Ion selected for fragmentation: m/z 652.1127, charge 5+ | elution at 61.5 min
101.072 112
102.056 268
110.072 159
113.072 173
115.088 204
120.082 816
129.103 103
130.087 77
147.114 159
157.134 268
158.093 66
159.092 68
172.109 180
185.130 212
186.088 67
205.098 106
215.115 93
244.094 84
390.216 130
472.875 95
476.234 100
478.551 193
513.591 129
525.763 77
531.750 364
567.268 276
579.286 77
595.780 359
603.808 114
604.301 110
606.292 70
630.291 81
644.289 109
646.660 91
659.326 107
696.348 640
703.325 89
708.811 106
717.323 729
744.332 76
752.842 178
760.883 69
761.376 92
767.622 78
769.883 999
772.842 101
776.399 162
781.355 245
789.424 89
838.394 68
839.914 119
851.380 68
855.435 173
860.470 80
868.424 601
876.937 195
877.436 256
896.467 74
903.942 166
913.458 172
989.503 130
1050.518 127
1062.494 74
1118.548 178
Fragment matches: y(1) +K (147.11), y(3) +GW (390.22), y(5) +SE (606.29), y(7) +GL (776.40), y(8) +H (913.46), y(9) +H (1050.52), y(9)^2+ (525.76), y(11)^2+ +GV (603.81), y(16)^2+ (876.94), b(2) +FG (205.10), b(11) (1062.49), b(11)^2+ (531.75), b(12)^2+ +A (567.27), b(13)^2+ +G (595.78), b(15)^2+ +NE (717.32), b(15)^3+ (478.55), b(16)^2+ +A (752.84), b(17)^2+ +G (781.36), b(22)^3+ (703.33), y(1)-H2O (129.10), y(1)-NH3 (130.09), y(12)-H2O^2+ (659.33), y(14)-H2O^2+ (761.38), y(15)-NH3^2+ (839.91), y(16)-NH3^2+ (868.42), y(17)-NH3^2+ (903.94), b(14)-NH3^2+ (644.29), b(15)-NH3^2+ (708.81), b(16)-NH3^2+ (744.33), b(17)-NH3^2+ (772.84), internal GQ-CO (158.09), internal GQ (186.09), internal NE (244.09), immonium Q (101.07), immonium E (102.06), immonium H (110.07), immonium F (120.08), immonium W (159.09), y(16)^2+ 13C (877.44)
Leading candidate: FGQGAHHAAGQAGNEAGRFGQ[+0.9840]GVHHGLSEGWK
Confidence: about even, 50%
Alternative assignments: FGQGAHHAAGQAGNEAGR[+0.9840]FGQGVHHGLSEGWK - less likely, 35%
Protein match: Suprabasin (SBSN, Q6UWP8)
Organism: Homo sapiens
Neutral mass: 3255.527 Da

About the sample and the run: In terms of species, the sample is from Homo sapiens. Sample conditions: material: saliva; clinical group: healthy; fraction: 4. Digestion: trypsin. Fragmentation was done with HCD.